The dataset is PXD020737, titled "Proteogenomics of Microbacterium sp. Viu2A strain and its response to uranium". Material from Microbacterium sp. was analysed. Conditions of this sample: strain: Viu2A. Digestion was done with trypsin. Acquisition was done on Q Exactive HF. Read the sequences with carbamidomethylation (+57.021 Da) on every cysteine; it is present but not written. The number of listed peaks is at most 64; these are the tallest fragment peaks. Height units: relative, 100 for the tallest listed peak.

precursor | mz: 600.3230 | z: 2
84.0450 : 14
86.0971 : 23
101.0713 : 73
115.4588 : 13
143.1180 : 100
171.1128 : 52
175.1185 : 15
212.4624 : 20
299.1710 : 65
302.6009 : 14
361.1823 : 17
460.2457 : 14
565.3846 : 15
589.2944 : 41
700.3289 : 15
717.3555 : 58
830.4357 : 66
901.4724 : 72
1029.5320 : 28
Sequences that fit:
* AVQALQEVGER	0.99
Precursor mass error: +0.7 ppm
Residues the ladder does not order: A1-V2, G9-E10
Fragment annotation: 175.1185 -> y1, 361.1823 -> y3, 460.2457 -> y4, 589.2944 -> y5, 717.3555 -> y6, 830.4357 -> y7, 901.4724 -> y8, 1029.5320 -> y9, 171.1128 -> b2, 299.1710 -> b3, 700.3289 -> y6-NH3, 143.1180 -> a2, 84.0450 -> Imm-E-H2O, 86.0971 -> Imm-L/I, 101.0713 -> Imm-Q